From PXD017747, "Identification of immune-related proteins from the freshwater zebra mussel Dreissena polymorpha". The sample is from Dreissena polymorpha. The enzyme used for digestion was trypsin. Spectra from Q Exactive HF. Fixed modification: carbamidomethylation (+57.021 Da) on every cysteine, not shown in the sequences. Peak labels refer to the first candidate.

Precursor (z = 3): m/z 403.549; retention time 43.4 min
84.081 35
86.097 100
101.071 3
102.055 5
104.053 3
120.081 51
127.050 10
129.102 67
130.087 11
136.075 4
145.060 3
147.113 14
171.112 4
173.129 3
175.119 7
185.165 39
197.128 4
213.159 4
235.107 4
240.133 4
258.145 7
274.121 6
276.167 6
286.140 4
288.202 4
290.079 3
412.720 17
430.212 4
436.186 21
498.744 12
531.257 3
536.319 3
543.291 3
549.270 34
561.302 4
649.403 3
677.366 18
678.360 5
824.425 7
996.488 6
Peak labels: 84.081 -> immonium K-NH3, 86.097 -> immonium L/I, 102.055 -> immonium E, 120.081 -> immonium F, 129.102 -> y1-H2O, 130.087 -> y1-NH3, 147.113 -> y1, 171.112 -> internal IG, 185.165 -> a2, 213.159 -> b2, 258.145 -> y2-H2O, 274.121 -> internal LC, 286.140 -> internal IGD, 290.079 -> internal CE, 412.720 -> y6++, 436.186 -> y3, 498.744 -> y8++, 531.257 -> y4-H2O, 549.270 -> y4, 677.366 -> y5, 824.425 -> y6, 996.488 -> y8
Shortlist:
1. VIGDFKLCEK, very high
Calculated monoisotopic mass: 1207.6271 Da | Source protein: Elongation factor-1 gamma (DPMN_094530, A0A9D4L4W7) | Taxon: Dreissena polymorpha | Neutral mass: 1207.625 Da